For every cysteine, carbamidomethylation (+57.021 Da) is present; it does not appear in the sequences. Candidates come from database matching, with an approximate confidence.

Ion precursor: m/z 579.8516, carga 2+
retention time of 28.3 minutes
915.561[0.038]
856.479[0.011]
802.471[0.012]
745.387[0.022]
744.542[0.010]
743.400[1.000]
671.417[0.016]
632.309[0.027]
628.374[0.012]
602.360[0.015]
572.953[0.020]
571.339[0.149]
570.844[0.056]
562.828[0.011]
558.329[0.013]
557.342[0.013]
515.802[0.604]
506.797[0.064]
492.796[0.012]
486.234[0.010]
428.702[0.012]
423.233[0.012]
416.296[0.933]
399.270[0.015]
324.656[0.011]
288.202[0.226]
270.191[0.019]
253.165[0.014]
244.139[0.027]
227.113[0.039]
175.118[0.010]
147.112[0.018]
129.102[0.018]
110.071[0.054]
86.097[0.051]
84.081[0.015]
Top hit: SRLTVADIRK
Chance of being right: 99%
Monoisotopic mass: 1157.6881 Da
Mass error: +0.5 ppm
Explained intensity: 70%
Bonds covered: 7 of 9
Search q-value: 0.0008
Measured neutral mass: 1157.689 Da
Residues whose order the peaks leave open: S1-R2, T4-V5
Peaks accounted for: 147.112 y_1; 416.296 y_3; 602.360 y_5; 802.471 y_7; 915.561 y_8; 244.139 b_2; 557.342 b_5; 628.374 b_6; 743.400 b_7; 856.479 b_8; 506.797 b_9(2+); 129.102 y_1-H2O; 399.270 y_3-NH3; 227.113 b_2-NH3; 570.844 p-H2O(2+); 571.339 p-NH3(2+); 270.191 internal RL; 84.081 Imm-K-NH3; 86.097 Imm-L/I

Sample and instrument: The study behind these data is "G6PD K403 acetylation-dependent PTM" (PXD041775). Species sampled: Homo sapiens. Anti-Flag immunoprecipitation of G6PD, SDS-PAGE band excision, DTT/iodoacetamide, in-gel trypsin digestion, C18 desalting; nano reversed-phase LC (Reprosil, 60 min gradient), Q Exactive Plus positive mode, top-10 HCD. Sample details: strain: HEK293T; material: immunoprecipitated Flag-tagged G6PD (gel band); extract: anti-Flag immunoprecipitation, in-gel tryptic digest. Enzyme: trypsin. The fragmentation method was HCD.